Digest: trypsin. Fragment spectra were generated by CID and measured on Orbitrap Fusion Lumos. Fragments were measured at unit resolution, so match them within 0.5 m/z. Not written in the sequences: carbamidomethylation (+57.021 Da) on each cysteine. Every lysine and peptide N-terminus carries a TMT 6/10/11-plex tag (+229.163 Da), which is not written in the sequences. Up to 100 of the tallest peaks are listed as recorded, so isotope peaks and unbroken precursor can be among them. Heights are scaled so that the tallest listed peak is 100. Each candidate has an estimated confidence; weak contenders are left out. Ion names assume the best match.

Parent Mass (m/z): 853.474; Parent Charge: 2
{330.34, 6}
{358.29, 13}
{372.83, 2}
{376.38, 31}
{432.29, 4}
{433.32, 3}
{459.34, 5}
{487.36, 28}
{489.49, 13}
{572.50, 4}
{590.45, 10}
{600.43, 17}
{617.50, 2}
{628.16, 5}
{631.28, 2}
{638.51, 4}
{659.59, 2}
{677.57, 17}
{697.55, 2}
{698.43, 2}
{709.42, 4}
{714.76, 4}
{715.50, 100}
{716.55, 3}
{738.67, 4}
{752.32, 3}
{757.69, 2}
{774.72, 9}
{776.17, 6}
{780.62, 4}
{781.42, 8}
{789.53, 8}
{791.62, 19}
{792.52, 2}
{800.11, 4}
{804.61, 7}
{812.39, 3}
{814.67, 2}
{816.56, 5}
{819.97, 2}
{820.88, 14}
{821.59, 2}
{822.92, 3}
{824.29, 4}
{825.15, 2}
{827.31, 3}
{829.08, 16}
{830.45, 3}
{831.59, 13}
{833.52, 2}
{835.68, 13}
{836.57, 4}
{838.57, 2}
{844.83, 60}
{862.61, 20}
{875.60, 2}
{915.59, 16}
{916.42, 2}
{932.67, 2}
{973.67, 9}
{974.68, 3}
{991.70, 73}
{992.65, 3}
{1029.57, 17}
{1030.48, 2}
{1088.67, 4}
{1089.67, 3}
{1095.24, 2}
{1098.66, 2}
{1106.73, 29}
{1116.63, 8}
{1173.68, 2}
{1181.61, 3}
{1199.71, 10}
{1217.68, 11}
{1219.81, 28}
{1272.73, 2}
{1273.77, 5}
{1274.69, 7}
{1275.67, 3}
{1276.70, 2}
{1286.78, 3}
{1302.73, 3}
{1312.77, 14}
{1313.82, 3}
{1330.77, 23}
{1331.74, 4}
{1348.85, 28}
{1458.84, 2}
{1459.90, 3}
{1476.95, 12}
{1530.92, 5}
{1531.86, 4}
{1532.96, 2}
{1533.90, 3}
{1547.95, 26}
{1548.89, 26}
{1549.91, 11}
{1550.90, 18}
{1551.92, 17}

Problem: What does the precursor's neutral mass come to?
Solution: Neutral mass = 2 × (m/z − 1.00728) = 1704.933 Da.

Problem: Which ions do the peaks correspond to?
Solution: 376.38 (y1 +K), 489.49 (y2 +I), 590.45 (y3 +T), 677.57 (y4 +S), 791.62 (y5 +N), 862.61 (y6 +A), 991.70 (y7 +E), 1106.73 (y8 +D), 1219.81 (y9 +L), 1348.85 (y10 +E), 358.29 (b1 +Q), 487.36 (b2 +E), 600.43 (b3 +L), 715.50 (b4 +D), 915.59 (b6 +EA), 1029.57 (b7 +N), 1116.63 (b8 +S), 1217.68 (b9 +T), 1330.77 (b10 +I), 659.59 (y4-H2O), 973.67 (y7-H2O), 697.55 (b4-H2O), 698.43 (b4-NH3), 1098.66 (b8-H2O), 1199.71 (b9-H2O), 1312.77 (b10-H2O), 330.34 (a1), 459.34 (a2), 816.56 (a5), 844.83 (p-H2O^2), 716.55 (b4 isotope), 792.52 (y5 isotope), 916.42 (b6 isotope), 992.65 (y7 isotope), 1030.48 (b7 isotope)

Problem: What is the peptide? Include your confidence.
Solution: QELDEANSTIK 99%

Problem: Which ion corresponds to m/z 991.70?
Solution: The peak at m/z 991.70 is assigned to y7, which represents the last 7 residues (EANSTIK), charge 1+.